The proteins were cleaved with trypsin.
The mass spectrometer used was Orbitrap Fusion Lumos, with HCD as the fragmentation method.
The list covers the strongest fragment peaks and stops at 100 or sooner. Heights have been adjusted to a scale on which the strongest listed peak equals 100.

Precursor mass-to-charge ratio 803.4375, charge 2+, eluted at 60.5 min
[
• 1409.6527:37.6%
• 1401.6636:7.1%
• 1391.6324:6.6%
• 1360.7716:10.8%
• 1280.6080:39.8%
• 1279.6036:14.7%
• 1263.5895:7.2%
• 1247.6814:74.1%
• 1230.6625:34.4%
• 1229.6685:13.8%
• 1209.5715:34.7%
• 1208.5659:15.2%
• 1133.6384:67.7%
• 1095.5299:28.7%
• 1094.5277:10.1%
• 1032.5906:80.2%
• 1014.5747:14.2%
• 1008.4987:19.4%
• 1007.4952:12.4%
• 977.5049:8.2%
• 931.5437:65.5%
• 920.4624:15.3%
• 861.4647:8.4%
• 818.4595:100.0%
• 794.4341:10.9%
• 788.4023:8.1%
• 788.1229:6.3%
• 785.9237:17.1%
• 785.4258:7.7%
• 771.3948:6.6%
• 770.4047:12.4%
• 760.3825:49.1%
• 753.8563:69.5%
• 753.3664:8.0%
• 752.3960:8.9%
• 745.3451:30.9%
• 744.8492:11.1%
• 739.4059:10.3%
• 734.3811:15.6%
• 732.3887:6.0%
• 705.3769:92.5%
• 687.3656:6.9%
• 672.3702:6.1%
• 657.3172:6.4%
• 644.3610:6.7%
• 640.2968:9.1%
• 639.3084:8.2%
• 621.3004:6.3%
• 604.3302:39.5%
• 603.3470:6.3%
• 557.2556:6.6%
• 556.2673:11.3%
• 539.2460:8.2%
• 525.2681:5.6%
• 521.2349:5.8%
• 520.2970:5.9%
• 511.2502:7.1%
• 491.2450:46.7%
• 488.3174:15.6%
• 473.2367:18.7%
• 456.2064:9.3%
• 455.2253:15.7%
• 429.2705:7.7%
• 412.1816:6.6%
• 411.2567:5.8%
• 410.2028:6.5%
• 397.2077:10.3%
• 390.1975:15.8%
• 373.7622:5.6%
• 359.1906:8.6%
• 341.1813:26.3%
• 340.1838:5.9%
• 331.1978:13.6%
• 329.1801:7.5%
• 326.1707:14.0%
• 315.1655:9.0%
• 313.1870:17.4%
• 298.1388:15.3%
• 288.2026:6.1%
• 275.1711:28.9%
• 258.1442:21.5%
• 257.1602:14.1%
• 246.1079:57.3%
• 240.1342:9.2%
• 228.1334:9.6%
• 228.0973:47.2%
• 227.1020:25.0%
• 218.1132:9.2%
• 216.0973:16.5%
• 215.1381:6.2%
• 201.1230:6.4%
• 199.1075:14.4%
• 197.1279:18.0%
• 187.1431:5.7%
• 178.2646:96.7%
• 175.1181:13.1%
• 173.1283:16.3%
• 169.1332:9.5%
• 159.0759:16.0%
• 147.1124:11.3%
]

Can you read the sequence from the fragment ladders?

Precursor m/z = 803.4375, charge = 2+, neutral mass = 1604.860 Da.

y ladder from the C-terminus, baseline water + proton = 19.018:
y1 147.1124: +128.0946 = K
y2 275.1711: +128.0587 = Q
y3 390.1975: +115.0264 = D
y4 491.2450: +101.0475 = T
y5 604.3302: +113.0852 = L/I
y6 705.3769: +101.0467 = T
y7 818.4595: +113.0826 = L/I
y8 931.5437: +113.0842 = L/I
y9 1032.5906: +101.0469 = T
y10 1133.6384: +101.0478 = T
y11 1247.6814: +114.0430 = N
y12 1360.7716: +113.0902 = L/I
Difference between MH+ and the last y ion: 245.10 = perhaps M + N (order unknown)

b ladder from the N-terminus, baseline proton = 1.007:
b2 159.0759: +158.0686 = perhaps A + S, or G + T (order unknown)
b3 246.1079: +87.0320 = S
b4 359.1906: +113.0827 = L/I
b5 473.2367: +114.0461 = N

That gives {158.0686}SLNTTLLTLTDQK; these steps do not settle the rest. Mass does not tell L from I, so L stands for either.

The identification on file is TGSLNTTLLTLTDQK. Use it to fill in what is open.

Gap 158.0686 -> TG (158.069)
Whole peptide: calculated 1604.862 Da, measured 1604.860.

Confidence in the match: 0.99
Peaks accounted for: 147.1124 y1, 159.0759 b2, 173.1283 internal-SL-CO, 187.1431 internal-TL-CO, 201.1230 internal-SL, 215.1381 internal-TL, 216.0973 internal-NT, 218.1132 a3, 228.0973 b3-H2O, 228.1334 internal-LN, 246.1079 b3, 257.1602 y2-H2O, 258.1442 y2-NH3, 275.1711 y2, 315.1655 internal-SLN, 329.1801 internal-LNT, 331.1978 a4, 341.1813 b4-H2O, 359.1906 b4, 390.1975 y3, 429.2705 internal-TTLL, 455.2253 b5-H2O, 456.2064 b5-NH3, 473.2367 b5, 491.2450 y4, 556.2673 b6-H2O, 557.2556 b6-NH3, 604.3302 y5, 657.3172 b7-H2O, 672.3702 y12-NH3²⁺, 687.3656 y6-H2O, 705.3769 y6, 770.4047 b8-H2O, 794.4341 p-H2O²⁺, 818.4595 y7, 931.5437 y8, 1014.5747 y9-H2O, 1032.5906 y9, 1133.6384 y10, 1229.6685 y11-H2O, 1230.6625 y11-NH3, 1247.6814 y11, 1360.7716 y12
Likely interfering peptide: VPEANSSWMDTVIR (2+, m/z 802.89): 175.1181 y1, 197.1279 b2, 288.2026 y2, 326.1707 b3, 397.2077 b4, 488.3174 y4, 511.2502 b5, 603.3470 y5, 734.3811 y6, 920.4624 y7, 1007.4952 y8, 1094.5277 y9, 1208.5659 y10, 1279.6036 y11